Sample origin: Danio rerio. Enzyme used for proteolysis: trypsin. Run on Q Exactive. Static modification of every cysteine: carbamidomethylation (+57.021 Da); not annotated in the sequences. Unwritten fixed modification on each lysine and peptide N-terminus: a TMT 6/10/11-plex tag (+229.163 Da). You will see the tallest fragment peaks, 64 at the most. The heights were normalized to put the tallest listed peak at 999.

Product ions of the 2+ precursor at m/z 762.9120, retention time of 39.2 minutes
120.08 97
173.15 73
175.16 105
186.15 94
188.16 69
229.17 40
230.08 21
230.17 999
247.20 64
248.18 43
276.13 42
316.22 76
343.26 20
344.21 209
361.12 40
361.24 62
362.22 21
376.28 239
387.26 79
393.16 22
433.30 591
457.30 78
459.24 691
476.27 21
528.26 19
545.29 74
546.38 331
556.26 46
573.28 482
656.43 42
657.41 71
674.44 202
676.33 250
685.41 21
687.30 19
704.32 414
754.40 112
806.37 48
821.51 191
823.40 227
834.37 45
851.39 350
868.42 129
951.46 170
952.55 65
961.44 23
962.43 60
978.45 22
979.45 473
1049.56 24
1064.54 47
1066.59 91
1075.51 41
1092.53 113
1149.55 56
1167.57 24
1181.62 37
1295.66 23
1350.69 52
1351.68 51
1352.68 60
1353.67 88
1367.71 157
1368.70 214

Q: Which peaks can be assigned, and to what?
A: 376.28 y1 +K; 433.30 y2 +G; 546.38 y3 +I; 674.44 y4 +Q; 821.51 y5 +F; 952.55 y6 +M; 1066.59 y7 +N; 1181.62 y8 +D; 344.21 b1 +N; 459.24 b2 +D; 573.28 b3 +N; 704.32 b4 +M; 851.39 b5 +F; 979.45 b6 +Q; 1092.53 b7 +I; 1149.55 b8 +G; 656.43 y4-H2O; 657.41 y4-NH3; 1049.56 y7-NH3; 556.26 b3-NH3; 687.30 b4-NH3; 834.37 b5-NH3; 961.44 b6-H2O; 962.43 b6-NH3; 1075.51 b7-NH3; 316.22 a1; 545.29 a3; 676.33 a4; 823.40 a5; 951.46 a6; 1064.54 a7; 754.40 prec-NH3^2; 230.08 internal-DN; 276.13 internal-FQ; 361.12 internal-DNM; 393.16 internal-NMF; 120.08 immonium F; 230.17 intact tag

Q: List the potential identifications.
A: NDNMFQIGK
Assignment confidence: near certain, 99%

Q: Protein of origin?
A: Activated RNA polymerase II transcriptional coactivator p15 (sub1a, Q504B1), residues 56 to 64.